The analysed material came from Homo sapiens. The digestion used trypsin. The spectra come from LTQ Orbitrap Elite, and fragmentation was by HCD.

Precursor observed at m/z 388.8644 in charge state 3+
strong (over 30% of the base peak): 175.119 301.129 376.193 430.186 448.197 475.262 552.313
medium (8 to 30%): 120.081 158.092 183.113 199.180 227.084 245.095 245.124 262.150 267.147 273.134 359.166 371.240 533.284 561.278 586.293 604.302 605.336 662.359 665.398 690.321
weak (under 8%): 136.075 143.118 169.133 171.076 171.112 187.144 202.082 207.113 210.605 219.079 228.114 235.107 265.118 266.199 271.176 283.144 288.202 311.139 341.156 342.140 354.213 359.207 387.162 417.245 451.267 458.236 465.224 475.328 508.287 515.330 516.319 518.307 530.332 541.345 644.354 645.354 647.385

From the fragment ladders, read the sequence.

The neutral mass is 1163.571 Da for the 3+ precursor at m/z 388.8644.

With water plus a proton (19.018) as the starting point, the y ladder from the C-terminus reads:
y1 175.119: +156.101 = R
y2 262.150: +87.031 = S
y3 376.193: +114.043 = N
y4 475.262: +99.069 = V
y5 604.302: +129.040 = E
How far from the last y ion to MH+? 560.28 = residues left unassigned

b ions: N-terminus first, starting mass one proton (1.007):
b2 301.129: +300.122 = a gap consistent with H + Y, or N + W
b3 448.197: +147.068 = F
b4 561.278: +113.081 = L/I
b5 690.321: +129.043 = E

Combined: <gap 300.122>FLEVNSR. These steps give only the mass of each gap. Any L could be I.

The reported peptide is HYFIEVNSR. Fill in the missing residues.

- HY: calculated 300.122, observed 300.122
Calculated mass 1163.572 Da; observed 1163.571 Da.

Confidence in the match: 99%
Fragment matches: 430.186 -> b3-H2O+; 376.193 -> y3+; 301.129 -> b2+; 475.262 -> y4+; 448.197 -> b3+; 175.119 -> y1+; 273.134 -> a2+; 586.293 -> y5-H2O+; 359.166 -> y3-NH3+; 561.278 -> b4+; 604.302 -> y5+; 262.150 -> y2+; 690.321 -> b5+; 245.124 -> y2-NH3+; 158.092 -> y1-NH3+; 120.081 -> imm(F); 533.284 -> a4+; 458.236 -> y4-NH3+; 202.082 -> int. NS; 311.139 -> int. YF; 136.075 -> imm(Y); 283.144 -> int. YF-CO